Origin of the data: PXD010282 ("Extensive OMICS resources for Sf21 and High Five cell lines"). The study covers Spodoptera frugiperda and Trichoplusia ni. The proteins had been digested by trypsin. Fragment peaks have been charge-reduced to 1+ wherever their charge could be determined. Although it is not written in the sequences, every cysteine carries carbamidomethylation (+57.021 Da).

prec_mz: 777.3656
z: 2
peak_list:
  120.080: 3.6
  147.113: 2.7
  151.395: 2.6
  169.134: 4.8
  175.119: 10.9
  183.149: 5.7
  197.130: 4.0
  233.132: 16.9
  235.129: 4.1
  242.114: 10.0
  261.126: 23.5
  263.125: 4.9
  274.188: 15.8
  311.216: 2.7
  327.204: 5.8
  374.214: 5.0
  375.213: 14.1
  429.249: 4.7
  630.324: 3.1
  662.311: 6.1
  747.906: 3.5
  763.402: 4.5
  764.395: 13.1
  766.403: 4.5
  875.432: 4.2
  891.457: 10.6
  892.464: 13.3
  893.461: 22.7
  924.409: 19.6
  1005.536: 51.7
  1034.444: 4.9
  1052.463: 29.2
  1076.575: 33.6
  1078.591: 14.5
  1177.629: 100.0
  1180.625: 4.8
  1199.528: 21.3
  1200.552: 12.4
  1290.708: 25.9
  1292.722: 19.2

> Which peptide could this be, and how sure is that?
SGPLFQFDASDDVR, confident

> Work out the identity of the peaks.
y9: 1052.463
y10: 1199.528
y8: 924.409
y2: 274.188
y1: 175.119
b3: 242.114
y6: 662.311
y9-H2O: 1034.444
immonium F: 120.080
b6: 630.324

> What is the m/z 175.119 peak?
Ion: y1. m/z: 175.119. Corresponds to the last residue (R), charge 1+.

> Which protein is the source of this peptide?
Protein FAM50 homolog (LOC118263846, A0A2H1WS75, Spodoptera frugiperda), residues 284 to 297; number of other genes with the same peptide: 1.